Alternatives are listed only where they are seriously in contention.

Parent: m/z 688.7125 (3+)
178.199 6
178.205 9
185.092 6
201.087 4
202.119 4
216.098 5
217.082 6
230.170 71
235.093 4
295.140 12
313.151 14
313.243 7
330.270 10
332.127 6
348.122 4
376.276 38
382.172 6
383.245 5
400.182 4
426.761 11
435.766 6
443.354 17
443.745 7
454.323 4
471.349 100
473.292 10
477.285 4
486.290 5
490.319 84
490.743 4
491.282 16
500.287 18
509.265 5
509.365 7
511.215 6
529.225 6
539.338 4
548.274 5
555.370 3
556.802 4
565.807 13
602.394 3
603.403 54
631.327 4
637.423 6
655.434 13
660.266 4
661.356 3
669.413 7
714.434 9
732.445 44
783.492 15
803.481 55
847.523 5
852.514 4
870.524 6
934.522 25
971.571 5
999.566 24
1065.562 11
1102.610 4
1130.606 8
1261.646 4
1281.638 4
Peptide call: K(+229.16)LPSQSEMMAEINK(+229.16) (probable, 90%) or (+229.16)-KLPSQSEMMAEINK(+229.16) (unlikely, 10%)
Modified residues: a TMT 6/10/11-plex tag on K1 and a TMT 6/10/11-plex tag on K14
Chemical formula: C83[13C]8H156N20[15N]2O27S2
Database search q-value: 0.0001
Source protein: Flavin-containing monooxygenase 5 (Fmo5, P97872)
Organism: Mus musculus
Order taken from the database: K1-L2, P3-S4
Annotation for the first candidate:
178.199 6 ?
178.205 9 ?
185.092 6 int. PS
201.087 4 int. AE
202.119 4 ?
216.098 5 int. SQ
217.082 6 int. SE
230.170 71 whole tag
235.093 4 ?
295.140 12 int. PSQ-18
313.151 14 int. PSQ
313.243 7 ?
330.270 10 a1
332.127 6 int. MAE
348.122 4 int. SEM
376.276 38 y1
382.172 6 ?
383.245 5 b5-18^2
400.182 4 int. PSQS
426.761 11 b6-18^2
435.766 6 b6^2
443.354 17 a2
443.745 7 ?
454.323 4 b2-17
471.349 100 b2
473.292 10 y2-17
477.285 4 ?
486.290 5 ?
490.319 84 y2
490.743 4 ?
491.282 16 b7-18^2
500.287 18 b7^2
509.265 5 ?
509.365 7 ?
511.215 6 ?
529.225 6 int. PSQSE
539.338 4 ?
548.274 5 ?
555.370 3 ?
556.802 4 b8-18^2
565.807 13 b8^2
602.394 3 ?
603.403 54 y3
631.327 4 b9^2
637.423 6 b4-18
655.434 13 b4
660.266 4 int. PSQSEM
661.356 3 ?
669.413 7 ?
714.434 9 y4-18
732.445 44 y4
783.492 15 b5
803.481 55 y5
847.523 5 ?
852.514 4 b6-18
870.524 6 b6
934.522 25 y6
971.571 5 a7
999.566 24 b7
1065.562 11 y7
1102.610 4 a8
1130.606 8 b8
1261.646 4 b9
1281.638 4 y9

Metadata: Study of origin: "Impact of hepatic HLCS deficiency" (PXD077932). Sample species: Mus musculus. Sample conditions: run type: fraction series; material: liver; genotype: Hlcs floxed; time: 24 h fasted; tmt mix: eGFP-injected control and iCre-injected Hlcs liver knockout; fraction: 2. Proteins were subjected to digestion with trypsin. Mass spectrometer: Orbitrap Fusion Lumos. Fragmentation method: HCD.